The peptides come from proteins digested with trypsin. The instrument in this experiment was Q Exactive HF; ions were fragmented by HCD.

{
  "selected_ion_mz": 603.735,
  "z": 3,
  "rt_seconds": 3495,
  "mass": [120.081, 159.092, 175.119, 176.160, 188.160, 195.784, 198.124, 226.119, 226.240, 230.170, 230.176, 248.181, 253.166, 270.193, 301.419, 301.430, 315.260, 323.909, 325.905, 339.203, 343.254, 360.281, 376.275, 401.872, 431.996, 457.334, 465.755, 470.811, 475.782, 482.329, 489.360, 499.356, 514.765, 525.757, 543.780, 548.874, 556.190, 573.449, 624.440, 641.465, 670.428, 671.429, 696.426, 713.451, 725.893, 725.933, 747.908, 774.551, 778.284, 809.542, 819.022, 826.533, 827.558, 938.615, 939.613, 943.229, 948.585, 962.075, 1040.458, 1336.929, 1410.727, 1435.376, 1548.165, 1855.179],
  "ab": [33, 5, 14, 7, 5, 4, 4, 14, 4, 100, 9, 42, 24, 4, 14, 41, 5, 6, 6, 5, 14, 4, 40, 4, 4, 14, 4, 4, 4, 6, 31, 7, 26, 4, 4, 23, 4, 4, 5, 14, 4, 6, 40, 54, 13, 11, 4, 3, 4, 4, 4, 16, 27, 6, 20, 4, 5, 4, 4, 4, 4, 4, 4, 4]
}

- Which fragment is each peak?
  230.170 = tag ion | 713.451 = b(4) | 376.275 = y(1) | 696.426 = b(4)-NH3 | 489.360 = y(2) | 827.558 = y(5) | 548.874 = y(7) 2+ | 826.533 = b(5) | 343.254 = b(1) | 499.356 = b(2) | 482.329 = b(2)-NH3 | 315.260 = a(1) | 339.203 = PQL internal

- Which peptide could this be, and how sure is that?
  [TMT6plex]-LRVDIRPQLLK[TMT6plex] 0.99